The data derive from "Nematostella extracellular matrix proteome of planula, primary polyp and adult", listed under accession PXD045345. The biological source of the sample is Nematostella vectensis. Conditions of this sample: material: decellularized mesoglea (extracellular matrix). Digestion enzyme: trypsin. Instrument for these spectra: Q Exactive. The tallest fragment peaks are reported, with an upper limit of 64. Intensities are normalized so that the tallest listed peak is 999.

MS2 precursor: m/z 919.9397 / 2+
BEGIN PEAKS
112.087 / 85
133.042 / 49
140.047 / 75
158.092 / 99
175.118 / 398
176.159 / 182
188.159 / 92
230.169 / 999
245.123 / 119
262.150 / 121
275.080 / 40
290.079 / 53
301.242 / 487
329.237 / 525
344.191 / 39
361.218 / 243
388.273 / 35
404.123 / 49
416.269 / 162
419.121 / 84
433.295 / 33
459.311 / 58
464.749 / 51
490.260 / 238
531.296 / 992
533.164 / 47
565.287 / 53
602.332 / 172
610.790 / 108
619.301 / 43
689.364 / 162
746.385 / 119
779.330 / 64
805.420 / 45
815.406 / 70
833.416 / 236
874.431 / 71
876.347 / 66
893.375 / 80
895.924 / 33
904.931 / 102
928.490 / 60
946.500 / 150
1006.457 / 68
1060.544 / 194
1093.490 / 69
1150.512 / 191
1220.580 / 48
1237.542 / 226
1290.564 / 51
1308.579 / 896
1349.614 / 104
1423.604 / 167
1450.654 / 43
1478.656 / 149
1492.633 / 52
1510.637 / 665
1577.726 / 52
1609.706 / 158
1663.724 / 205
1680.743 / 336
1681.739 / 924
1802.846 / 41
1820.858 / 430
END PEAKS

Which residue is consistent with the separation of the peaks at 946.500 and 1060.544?
The gap amounts to 114.044; the matching residue is asparagine (N) at residue mass 114.043.

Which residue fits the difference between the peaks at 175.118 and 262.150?
A gap of 87.032 fits serine (S), residue mass 87.032.

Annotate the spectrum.
R-NH3 immonium (112.087) | C(cam) immonium (133.042) | y1-NH3 (158.092) | y1 (175.118) | tag ion (230.169) | y2-NH3 (245.123) | y2 (262.150) | int(NC(+57.02)) (275.080) | int(C(+57.02)E) (290.079) | a1 (301.242) | b1 (329.237) | y3-NH3 (344.191) | y3 (361.218) | a2 (388.273) | int(NC(+57.02)E) (404.123) | b2 (416.269) | int(C(+57.02)EE) (419.121) | y4 (490.260) | b3 (531.296) | int(NC(+57.02)EE) (533.164) | b4 (602.332) | y5 (619.301) | b5 (689.364) | b6 (746.385) | y6 (779.330) | a7 (805.420) | b7-H2O (815.406) | b7 (833.416) | y7-NH3 (876.347) | y7 (893.375) | b8-H2O (928.490) | b8 (946.500) | y8 (1006.457) | b9 (1060.544) | y9 (1093.490) | y10 (1150.512) | b10 (1220.580) | y11 (1237.542) | y12-H2O (1290.564) | y12 (1308.579) | b11 (1349.614) | y13 (1423.604) | a12 (1450.654) | b12 (1478.656) | y14-H2O (1492.633) | y14 (1510.637) | b13 (1577.726)

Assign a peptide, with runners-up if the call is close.
#1 (+229.16)-VSDASGSLNC(+57.02)EEVSR, probability 99%